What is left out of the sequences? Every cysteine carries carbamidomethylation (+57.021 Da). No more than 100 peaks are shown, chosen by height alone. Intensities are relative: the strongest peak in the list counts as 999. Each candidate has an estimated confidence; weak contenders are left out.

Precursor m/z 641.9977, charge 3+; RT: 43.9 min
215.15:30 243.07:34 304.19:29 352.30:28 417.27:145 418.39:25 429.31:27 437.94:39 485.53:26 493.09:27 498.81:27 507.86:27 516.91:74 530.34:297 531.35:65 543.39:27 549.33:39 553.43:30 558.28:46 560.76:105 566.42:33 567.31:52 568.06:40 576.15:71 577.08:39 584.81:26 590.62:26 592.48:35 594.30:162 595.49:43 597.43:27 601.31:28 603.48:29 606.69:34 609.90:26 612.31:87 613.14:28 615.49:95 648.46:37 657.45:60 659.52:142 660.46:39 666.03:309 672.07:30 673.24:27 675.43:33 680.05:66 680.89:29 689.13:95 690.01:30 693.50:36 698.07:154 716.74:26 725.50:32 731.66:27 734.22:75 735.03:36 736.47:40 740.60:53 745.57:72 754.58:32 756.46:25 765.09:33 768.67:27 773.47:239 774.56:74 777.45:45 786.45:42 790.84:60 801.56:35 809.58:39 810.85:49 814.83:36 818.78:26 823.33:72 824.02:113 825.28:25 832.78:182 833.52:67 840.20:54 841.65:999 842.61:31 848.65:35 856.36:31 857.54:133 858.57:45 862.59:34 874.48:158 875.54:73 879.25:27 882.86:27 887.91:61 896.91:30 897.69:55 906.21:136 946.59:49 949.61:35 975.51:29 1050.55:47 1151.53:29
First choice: LETLHPGNSTTNEILER
Conf.: very strong, 99%
Modified residues: none
Theoretical neutral mass: 1922.9698 Da
Error: +0.8 ppm
Cleavages seen: 10 of 16
Protein: Sperm acrosome associated 9 (SPACA9, A0A8V1AHR8)
Species: Gallus gallus
Order not shown by the fragments: T3-H5, P6-S9, E16-R17
Matched peaks:
215.15,a2
243.07,b2
304.19,y2
417.27,y3
418.39,y3 isotope
530.34,y4
531.35,y4 isotope
594.30,b5
595.49,b5 isotope
659.52,y5
660.46,y5 isotope
666.03,y12(2+)
689.13,b13-18(2+)
698.07,b13(2+)
773.47,y6
774.56,y6 isotope
832.78,y15-18(2+) or y15-17(2+)
841.65,y15(2+)
857.54,y7-17
858.57,y7-17 isotope
874.48,y7
906.21,y16(2+)
975.51,y8
1050.55,b10
1151.53,b11

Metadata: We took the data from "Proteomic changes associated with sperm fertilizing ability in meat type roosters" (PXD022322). Origin (species): Gallus gallus. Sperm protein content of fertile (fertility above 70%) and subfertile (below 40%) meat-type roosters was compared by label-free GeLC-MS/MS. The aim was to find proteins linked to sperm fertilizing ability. The sample: material: spermatozoa. Protein cleavage by trypsin. The instrument in this experiment was LTQ Orbitrap Velos. Low-resolution MS/MS; allow 0.5 m/z on fragment masses.